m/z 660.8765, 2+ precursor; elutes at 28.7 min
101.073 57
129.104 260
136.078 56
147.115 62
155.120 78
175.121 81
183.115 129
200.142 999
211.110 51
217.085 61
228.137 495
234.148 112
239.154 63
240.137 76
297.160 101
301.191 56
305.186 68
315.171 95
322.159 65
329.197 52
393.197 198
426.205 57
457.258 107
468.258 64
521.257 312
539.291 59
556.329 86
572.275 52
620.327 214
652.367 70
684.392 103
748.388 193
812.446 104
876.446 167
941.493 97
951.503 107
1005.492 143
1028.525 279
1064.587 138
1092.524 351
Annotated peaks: 129.104 = y_1-H2O; 1064.587 = y_10; 234.148 = y_2; 951.503 = y_9; 240.137 = b_2-NH3; 652.367 = precursor-NH3++; 305.186 = y_3; 239.154 = b_2-H2O; 147.115 = y_1; 539.291 = y_5; 101.073 = Imm-Q; 136.078 = Imm-Y
Candidate: KQINAQVAYASK
Confidence in the match: very strong
Calculated monoisotopic mass: 1319.7197 Da
Precursor error: +14.1 ppm
Explained intensity: 19%
Precursor neutral mass: 1319.738 Da
Residues the ladder does not order: K1-Q2, N4-V7, A8-Y9
Likely co-fragmented peptide: NLSEQQVQAM[Oxidation]R (2+, m/z 660.33): 175.121 = y_1; 228.137 = b_2; 315.171 = b_3; 322.159 = y_2; 393.197 = y_3; 521.257 = y_4; 572.275 = b_5; 620.327 = y_5; 748.388 = y_6; 876.446 = y_7; 1005.492 = y_8; 1092.524 = y_9

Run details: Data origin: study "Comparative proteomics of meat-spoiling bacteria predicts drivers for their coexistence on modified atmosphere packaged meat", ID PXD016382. The sample: material: bacterial cells; medium: meat simulation medium; time: exponential growth phase. Digestion protease: trypsin. Spectra from Q Exactive HF-X, fragmentation method HCD.